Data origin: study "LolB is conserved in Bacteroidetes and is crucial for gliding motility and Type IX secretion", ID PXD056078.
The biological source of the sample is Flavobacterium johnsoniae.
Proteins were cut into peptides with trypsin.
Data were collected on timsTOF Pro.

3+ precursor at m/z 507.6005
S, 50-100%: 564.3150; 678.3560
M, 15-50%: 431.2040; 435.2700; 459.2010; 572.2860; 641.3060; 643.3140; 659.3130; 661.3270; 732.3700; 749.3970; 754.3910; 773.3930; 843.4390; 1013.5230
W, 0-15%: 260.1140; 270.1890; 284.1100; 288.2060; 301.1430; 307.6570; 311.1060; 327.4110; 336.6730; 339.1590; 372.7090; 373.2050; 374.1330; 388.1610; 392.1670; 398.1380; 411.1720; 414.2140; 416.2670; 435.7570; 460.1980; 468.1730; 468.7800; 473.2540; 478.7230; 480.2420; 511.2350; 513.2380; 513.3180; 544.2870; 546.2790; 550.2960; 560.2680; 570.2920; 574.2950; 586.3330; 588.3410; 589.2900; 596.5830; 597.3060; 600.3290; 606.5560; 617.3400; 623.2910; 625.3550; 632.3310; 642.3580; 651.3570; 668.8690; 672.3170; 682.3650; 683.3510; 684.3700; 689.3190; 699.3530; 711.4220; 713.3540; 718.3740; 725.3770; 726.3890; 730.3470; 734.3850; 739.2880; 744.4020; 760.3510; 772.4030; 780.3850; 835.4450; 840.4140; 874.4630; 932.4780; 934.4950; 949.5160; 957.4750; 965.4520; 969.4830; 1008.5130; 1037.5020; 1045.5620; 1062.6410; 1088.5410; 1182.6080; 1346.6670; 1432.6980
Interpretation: ASYHISLANEFLR
Confidence in the match: almost certain, 99%
Modifications: none | Molecular formula: C69H105N19O20 | Observed mass: 1519.780 Da | Order taken from the database: S2-Y3
Explained peaks:
m/z 678.3560: y5
m/z 564.3150: y4
m/z 659.3130: b6
m/z 749.3970: y6
m/z 754.3910: b7-18
m/z 641.3060: b6-18
m/z 435.2700: y3
m/z 661.3270: y5-17
m/z 459.2010: b4
m/z 572.2860: b5
m/z 732.3700: y6-17
m/z 843.4390: b8
m/z 431.2040: a4
m/z 932.4780: y8-17
m/z 388.1610: internal-SYH
m/z 544.2870: a5
m/z 1432.6980: y12-17
m/z 1045.5620: y9-17
m/z 949.5160: y8
m/z 288.2060: y2
m/z 744.4020: a7
m/z 772.4030: b7
m/z 957.4750: b9
m/z 414.2140: internal-YHI
m/z 1346.6670: b12
m/z 725.3770: y12(2+)
m/z 1182.6080: y10-17
m/z 600.3290: y10(2+)